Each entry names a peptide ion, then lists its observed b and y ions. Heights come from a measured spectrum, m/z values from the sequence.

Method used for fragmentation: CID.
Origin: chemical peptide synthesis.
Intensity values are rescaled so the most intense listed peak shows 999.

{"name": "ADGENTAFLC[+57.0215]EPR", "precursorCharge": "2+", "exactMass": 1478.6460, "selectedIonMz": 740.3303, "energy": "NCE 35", "Mz": [244.093, 272.172, 373.135, 401.214, 411.202, 487.178, 497.245, 554.266, 561.245, 588.226, 647.298, 659.263, 674.329, 704.812, 806.332, 821.397, 892.435, 919.416, 993.482, 1079.446, 1107.525, 1208.489, 1236.568, 1293.589, 1305.542], "I": [21, 209, 107, 163, 33, 70, 20, 36, 635, 74, 254, 226, 752, 61, 166, 999, 465, 209, 213, 150, 193, 162, 8, 18, 19], "ann": ["b3", "y2", "b4", "y3", "y6²⁺", "b5", "y8²⁺", "y9²⁺", "y4", "b6", "y11²⁺", "b7", "y5", "y12²⁺", "b8", "y6", "y7", "b9", "y8", "b10", "y9", "b11", "y10", "y11", "b12"]}

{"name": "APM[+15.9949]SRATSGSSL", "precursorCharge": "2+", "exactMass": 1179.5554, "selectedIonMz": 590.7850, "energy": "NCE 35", "Mz": [169.097, 219.134, 306.166, 316.133, 363.187, 366.179, 389.706, 403.165, 409.695, 438.206, 450.219, 481.722, 506.740, 525.238, 551.267, 555.266, 559.266, 622.304, 630.303, 731.350, 778.405, 818.383, 865.437, 875.404, 962.436, 1012.473, 1049.468, 1109.526], "I": [4, 117, 31, 21, 29, 10, 6, 7, 12, 50, 127, 160, 116, 333, 71, 875, 999, 33, 88, 218, 32, 109, 172, 114, 196, 93, 29, 2], "ann": ["b2", "y2", "y3", "b3", "y4", "b7²⁺", "y8²⁺", "b4", "b8²⁺", "b9²⁺", "y5", "b10²⁺", "y10²⁺", "b11²⁺", "y6", "y11²⁺", "b5", "y7", "b6", "b7", "y8", "b8", "y9", "b9", "b10", "y10", "b11", "y11"]}

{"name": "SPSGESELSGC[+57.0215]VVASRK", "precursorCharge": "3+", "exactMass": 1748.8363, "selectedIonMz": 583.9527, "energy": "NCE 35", "Mz": [185.092, 231.145, 272.124, 280.679, 303.214, 329.146, 330.214, 390.246, 410.229, 438.740, 458.188, 461.283, 482.256, 538.798, 545.220, 560.352, 603.319, 646.835, 659.420, 674.263, 711.356, 739.867, 783.383, 787.347, 802.373, 819.451, 831.909, 874.379, 876.472, 931.400, 963.504, 1076.588, 1091.431, 1190.499, 1205.631, 1289.568, 1292.663, 1360.605, 1421.705, 1447.637], "I": [57, 4, 25, 17, 8, 22, 16, 36, 29, 44, 38, 93, 96, 137, 43, 144, 76, 374, 44, 24, 123, 539, 999, 30, 44, 16, 49, 10, 15, 9, 15, 3, 16, 15, 1, 2, 1, 2, 1, 1], "ann": ["b2", "y4²⁺", "b3", "y5²⁺", "y2", "b4", "y6²⁺", "y3", "y7²⁺", "y8²⁺", "b5", "y4", "y9²⁺", "y10²⁺", "b6", "y5", "y11²⁺", "y12²⁺", "y6", "b7", "y13²⁺", "y14²⁺", "y15²⁺", "b8", "b16²⁺", "y7", "y16²⁺", "b9", "y8", "b10", "y9", "y10", "b11", "b12", "y11", "b13", "y12", "b14", "y13", "b15"]}

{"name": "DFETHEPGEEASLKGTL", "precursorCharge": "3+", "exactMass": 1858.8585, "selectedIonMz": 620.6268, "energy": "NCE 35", "Mz": [233.150, 263.103, 266.179, 290.171, 309.695, 315.630, 345.213, 380.151, 392.145, 409.735, 418.266, 457.188, 474.256, 493.193, 521.709, 531.350, 551.293, 586.231, 621.749, 630.252, 665.265, 684.344, 689.419, 721.807, 734.868, 759.294, 785.855, 799.389, 814.365, 818.462, 856.347, 864.889, 913.369, 947.504, 1004.526, 1042.411, 1101.579, 1171.454, 1230.621, 1242.491, 1329.523, 1442.607], "I": [12, 103, 6, 51, 13, 6, 32, 5, 145, 47, 248, 47, 31, 35, 586, 254, 111, 999, 5, 31, 398, 71, 471, 128, 160, 134, 268, 470, 73, 201, 270, 922, 56, 17, 9, 156, 5, 34, 1, 6, 5, 21], "ann": ["y2", "b2", "y5²⁺", "y3", "y6²⁺", "b5²⁺", "y7²⁺", "b6²⁺", "b3", "y8²⁺", "y4", "b8²⁺", "y9²⁺", "b4", "b9²⁺", "y5", "y11²⁺", "b10²⁺", "b11²⁺", "b5", "b12²⁺", "y13²⁺", "y7", "b13²⁺", "y14²⁺", "b6", "b14²⁺", "y15²⁺", "b15²⁺", "y8", "b7", "b16²⁺", "b8", "y9", "y10", "b9", "y11", "b10", "y12", "b11", "b12", "b13"]}

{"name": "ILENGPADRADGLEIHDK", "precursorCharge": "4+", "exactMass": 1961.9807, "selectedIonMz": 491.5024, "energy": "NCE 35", "Mz": [147.113, 200.103, 214.447, 227.175, 252.141, 256.645, 262.140, 271.148, 309.491, 321.166, 333.170, 356.218, 377.708, 385.204, 399.199, 406.219, 423.546, 447.225, 463.733, 470.261, 479.576, 498.583, 512.283, 519.272, 527.282, 536.597, 567.957, 576.786, 577.302, 579.611, 605.297, 606.299, 617.306, 624.335, 634.815, 641.325, 661.839, 670.334, 695.372, 718.860, 726.360, 747.371, 754.409, 804.392, 810.399, 811.431, 851.431, 868.914, 925.456, 926.458, 966.500, 997.495, 1209.586], "I": [5, 20, 1, 141, 2, 15, 13, 3, 1, 10, 3, 23, 7, 10, 23, 55, 7, 6, 41, 35, 96, 57, 29, 4, 8, 166, 92, 5, 34, 999, 54, 30, 444, 6, 32, 37, 14, 16, 4, 43, 17, 95, 3, 68, 4, 12, 2, 2, 1, 7, 5, 1, 1], "ann": ["y1", "y3²⁺", "y5³⁺", "b2", "y6³⁺", "y4²⁺", "y2", "y7³⁺", "y8³⁺", "y5²⁺", "y9³⁺", "b3", "y6²⁺", "y10³⁺", "y3", "y7²⁺", "y11³⁺", "y12³⁺", "y8²⁺", "b4", "y13³⁺", "y14³⁺", "y4", "b10²⁺", "b5", "y15³⁺", "b16³⁺", "b11²⁺", "y10²⁺", "y16³⁺", "b12²⁺", "b17³⁺", "y17³⁺", "b6", "y11²⁺", "y5", "b13²⁺", "y12²⁺", "b7", "y13²⁺", "b14²⁺", "y14²⁺", "y6", "y15²⁺", "b8", "y7", "b16²⁺", "y16²⁺", "y17²⁺", "y8", "b9", "y9", "b12"]}

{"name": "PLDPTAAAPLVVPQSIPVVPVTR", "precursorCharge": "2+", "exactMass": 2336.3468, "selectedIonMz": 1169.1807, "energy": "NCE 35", "Mz": [326.171, 375.235, 423.224, 472.288, 524.271, 571.356, 595.309, 646.390, 666.346, 670.425, 737.383, 752.466, 767.477, 800.993, 834.436, 836.511, 880.561, 907.549, 947.520, 967.594, 1006.599, 1046.588, 1064.112, 1095.652, 1120.654, 1145.656, 1192.705, 1242.709, 1291.773, 1370.768, 1390.842, 1457.800, 1503.926, 1570.884, 1600.979, 1667.937, 1672.016, 1743.053, 1767.005, 1814.090, 1866.073, 1915.137, 1963.126], "I": [5, 1, 5, 137, 16, 26, 36, 1, 85, 4, 293, 1, 482, 13, 13, 43, 28, 2, 40, 28, 101, 163, 5, 13, 2, 313, 935, 6, 399, 13, 94, 17, 22, 223, 999, 4, 237, 100, 20, 20, 139, 3, 1], "ann": ["b3", "y3", "b4", "y4", "b5", "y5", "b6", "y12²⁺", "b7", "y6", "b8", "y14²⁺", "y7", "y15²⁺", "b9", "y16²⁺", "y8", "y18²⁺", "b10", "y9", "y20²⁺", "b11", "y21²⁺", "y10", "y22²⁺", "b12", "y11", "b13", "y12", "b14", "y13", "b15", "y14", "b16", "y15", "b17", "y16", "y17", "b18", "y18", "b19", "y19", "b20"]}